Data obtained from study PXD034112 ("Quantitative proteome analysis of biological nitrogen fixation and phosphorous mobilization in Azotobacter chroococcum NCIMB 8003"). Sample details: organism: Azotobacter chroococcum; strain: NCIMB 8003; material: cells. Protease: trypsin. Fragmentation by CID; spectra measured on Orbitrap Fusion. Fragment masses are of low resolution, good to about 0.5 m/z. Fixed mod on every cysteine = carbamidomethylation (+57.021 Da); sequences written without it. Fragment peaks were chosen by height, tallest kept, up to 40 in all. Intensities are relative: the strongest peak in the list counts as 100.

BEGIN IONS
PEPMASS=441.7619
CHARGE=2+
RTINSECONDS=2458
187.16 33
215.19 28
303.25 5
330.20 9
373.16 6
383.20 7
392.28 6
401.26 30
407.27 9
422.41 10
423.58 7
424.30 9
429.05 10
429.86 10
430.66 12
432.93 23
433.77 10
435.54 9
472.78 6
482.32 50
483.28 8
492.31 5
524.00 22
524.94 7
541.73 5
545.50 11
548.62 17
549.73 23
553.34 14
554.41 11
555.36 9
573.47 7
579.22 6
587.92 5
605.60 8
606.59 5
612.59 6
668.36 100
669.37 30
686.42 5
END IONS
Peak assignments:
| m/z | ion |
|---|---|
| 187.16 | a(2)+ |
| 215.19 | b(2)+ |
| 330.20 | b(3)+ |
| 383.20 | b(4)-H2O+ |
| 401.26 | b(4)+ |
| 432.93 | precursor-H2O++ |
| 482.32 | y(4)+ |
| 483.28 | y(4)+ iso1 |
| 553.34 | y(5)+ |
| 668.36 | y(6)+ |
| 669.37 | y(6)+ iso1 |
Possible identities:
1. TLDAPLPR (good)
Mods: none
Elemental formula: C39H67N11O12
Calculated mass: 881.4971 Da
Precursor error: +13.8 ppm
Share of listed intensity explained: 56%
Precursor neutral mass: 881.509 Da